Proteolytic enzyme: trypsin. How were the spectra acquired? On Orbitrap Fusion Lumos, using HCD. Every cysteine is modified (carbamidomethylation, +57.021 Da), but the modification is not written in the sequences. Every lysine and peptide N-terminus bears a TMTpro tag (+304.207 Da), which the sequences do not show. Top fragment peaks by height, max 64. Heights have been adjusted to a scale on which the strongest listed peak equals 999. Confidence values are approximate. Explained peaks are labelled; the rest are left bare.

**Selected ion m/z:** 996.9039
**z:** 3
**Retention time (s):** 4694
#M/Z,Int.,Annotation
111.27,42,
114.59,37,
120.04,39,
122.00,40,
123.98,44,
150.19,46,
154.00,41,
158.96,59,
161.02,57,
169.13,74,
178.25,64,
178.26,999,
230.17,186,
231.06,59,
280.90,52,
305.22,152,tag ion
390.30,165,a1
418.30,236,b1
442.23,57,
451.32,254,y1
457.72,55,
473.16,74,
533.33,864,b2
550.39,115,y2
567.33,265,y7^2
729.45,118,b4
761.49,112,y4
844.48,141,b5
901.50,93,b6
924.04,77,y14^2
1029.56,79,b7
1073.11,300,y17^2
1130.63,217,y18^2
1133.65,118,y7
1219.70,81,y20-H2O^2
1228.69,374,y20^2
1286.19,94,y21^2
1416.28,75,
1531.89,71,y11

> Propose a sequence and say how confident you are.
IDPVN[+0.9840]GQITTIAVLDRESPNVK, probability 99%

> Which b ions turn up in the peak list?
b1, b2, b4, b5, b6 and b7.